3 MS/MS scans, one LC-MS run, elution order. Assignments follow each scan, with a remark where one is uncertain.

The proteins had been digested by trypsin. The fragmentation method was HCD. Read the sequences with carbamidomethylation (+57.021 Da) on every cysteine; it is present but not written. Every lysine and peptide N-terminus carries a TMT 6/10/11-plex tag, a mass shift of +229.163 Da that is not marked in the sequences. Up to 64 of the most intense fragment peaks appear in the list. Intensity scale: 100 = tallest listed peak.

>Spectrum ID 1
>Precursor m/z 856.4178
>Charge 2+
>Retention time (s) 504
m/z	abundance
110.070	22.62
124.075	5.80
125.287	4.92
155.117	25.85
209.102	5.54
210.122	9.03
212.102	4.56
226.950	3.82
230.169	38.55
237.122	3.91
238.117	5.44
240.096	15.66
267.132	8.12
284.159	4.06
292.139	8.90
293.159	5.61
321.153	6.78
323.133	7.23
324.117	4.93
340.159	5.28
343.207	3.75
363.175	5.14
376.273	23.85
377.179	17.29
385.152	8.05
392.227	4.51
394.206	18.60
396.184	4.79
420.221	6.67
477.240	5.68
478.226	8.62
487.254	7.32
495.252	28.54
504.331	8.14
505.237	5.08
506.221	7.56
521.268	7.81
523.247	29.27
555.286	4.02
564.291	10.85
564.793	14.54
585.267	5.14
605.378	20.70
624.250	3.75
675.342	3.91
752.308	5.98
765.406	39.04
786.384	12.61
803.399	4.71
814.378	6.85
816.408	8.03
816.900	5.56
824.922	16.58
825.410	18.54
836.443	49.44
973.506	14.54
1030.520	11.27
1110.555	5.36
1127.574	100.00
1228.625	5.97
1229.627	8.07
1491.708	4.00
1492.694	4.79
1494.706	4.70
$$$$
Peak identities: -
Ranking: unknown
Measured neutral mass: 1710.821 Da

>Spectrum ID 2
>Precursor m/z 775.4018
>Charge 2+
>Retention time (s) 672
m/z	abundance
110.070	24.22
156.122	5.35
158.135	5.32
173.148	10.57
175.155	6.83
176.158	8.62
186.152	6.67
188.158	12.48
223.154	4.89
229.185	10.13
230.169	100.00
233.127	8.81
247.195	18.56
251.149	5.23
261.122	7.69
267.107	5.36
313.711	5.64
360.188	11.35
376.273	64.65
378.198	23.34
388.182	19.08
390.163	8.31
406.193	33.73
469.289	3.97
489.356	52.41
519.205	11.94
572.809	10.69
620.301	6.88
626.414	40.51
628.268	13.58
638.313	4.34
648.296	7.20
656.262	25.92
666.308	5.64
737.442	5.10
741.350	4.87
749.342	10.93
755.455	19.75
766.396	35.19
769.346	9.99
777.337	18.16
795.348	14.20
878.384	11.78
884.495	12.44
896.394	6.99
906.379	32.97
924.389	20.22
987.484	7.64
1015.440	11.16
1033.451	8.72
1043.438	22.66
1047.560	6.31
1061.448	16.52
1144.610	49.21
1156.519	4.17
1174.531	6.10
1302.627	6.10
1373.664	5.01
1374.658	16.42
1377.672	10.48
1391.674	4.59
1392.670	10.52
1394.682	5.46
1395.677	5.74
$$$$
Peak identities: -
Ranking: unidentified
Measured neutral mass: 1548.789 Da

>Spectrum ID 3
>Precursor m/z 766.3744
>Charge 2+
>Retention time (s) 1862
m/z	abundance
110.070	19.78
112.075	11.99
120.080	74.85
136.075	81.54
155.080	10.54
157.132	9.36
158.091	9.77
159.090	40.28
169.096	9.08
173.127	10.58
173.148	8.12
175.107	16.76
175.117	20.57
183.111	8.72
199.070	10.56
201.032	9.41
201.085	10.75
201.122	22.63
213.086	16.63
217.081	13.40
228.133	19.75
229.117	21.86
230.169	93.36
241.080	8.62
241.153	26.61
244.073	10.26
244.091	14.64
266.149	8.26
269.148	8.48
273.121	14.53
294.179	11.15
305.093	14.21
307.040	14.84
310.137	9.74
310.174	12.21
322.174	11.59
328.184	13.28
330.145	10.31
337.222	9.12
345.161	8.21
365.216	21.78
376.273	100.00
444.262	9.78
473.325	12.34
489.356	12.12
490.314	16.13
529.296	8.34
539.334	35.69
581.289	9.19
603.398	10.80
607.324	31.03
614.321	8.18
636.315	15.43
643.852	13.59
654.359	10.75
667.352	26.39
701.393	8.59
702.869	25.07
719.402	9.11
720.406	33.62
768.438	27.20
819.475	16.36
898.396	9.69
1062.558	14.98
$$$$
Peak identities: -
Ranking: no confident match
Measured neutral mass: 1530.734 Da